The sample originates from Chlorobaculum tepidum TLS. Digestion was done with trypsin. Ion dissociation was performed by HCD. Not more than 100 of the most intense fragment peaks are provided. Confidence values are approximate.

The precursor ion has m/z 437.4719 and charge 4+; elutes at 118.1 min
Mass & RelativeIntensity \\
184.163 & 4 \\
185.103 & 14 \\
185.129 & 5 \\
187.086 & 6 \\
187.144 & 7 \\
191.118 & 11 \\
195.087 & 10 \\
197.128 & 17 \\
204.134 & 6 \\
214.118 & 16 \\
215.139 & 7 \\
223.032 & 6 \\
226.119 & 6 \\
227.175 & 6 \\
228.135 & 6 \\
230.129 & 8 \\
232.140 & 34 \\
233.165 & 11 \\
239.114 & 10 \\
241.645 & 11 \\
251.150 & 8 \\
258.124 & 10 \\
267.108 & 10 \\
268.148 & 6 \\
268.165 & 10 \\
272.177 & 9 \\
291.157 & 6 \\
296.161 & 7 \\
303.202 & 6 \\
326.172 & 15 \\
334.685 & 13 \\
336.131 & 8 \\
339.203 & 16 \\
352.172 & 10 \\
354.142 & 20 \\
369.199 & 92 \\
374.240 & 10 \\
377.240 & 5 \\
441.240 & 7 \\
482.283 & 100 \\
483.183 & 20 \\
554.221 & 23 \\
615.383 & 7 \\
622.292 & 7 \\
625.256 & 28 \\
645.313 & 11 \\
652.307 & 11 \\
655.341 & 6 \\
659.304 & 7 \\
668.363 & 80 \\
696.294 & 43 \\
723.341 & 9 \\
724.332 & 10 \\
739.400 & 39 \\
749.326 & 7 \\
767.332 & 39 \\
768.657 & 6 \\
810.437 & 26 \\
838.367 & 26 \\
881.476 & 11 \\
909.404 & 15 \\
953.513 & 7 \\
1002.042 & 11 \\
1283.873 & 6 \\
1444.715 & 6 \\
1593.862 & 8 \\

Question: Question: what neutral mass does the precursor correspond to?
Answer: 1745.858 Da, where the mass equals 4 times (m/z − 1.00728).

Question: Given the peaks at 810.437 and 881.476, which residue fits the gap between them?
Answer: Spacing 71.039 -> alanine (A), residue mass 71.037.

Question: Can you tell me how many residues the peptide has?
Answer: 17 amino acid residues.

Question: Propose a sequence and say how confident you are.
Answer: GLDTHEAAAAAAWLHGR
Confidence in the match: confident
Other contenders: none in contention

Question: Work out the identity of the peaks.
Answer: 482.283 [y4] | 369.199 [y3] | 668.363 [y5] | 739.400 [y6] | 232.140 [y2] | 810.437 [y7] | 483.183 [DTHE internal] | 354.142 [DTH internal] | 214.118 [AAA internal] | 326.172 [y5-17^2] | 185.103 [y3^2] | 334.685 [y5^2] | 241.645 [y4^2] | 881.476 [y8] | 195.087 [HG internal] | 267.108 [HE internal] | 258.124 [AW internal] | 239.114 [TH internal] | 724.332 [b7] | 352.172 [y3-17] | 230.129 [AW-28 internal] | 251.150 [LH internal] | 336.131 [DTH-18 internal] | 441.240 [y8^2] | 1444.715 [y14-17]

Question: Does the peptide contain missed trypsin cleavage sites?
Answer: None were missed.

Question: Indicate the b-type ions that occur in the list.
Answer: b7.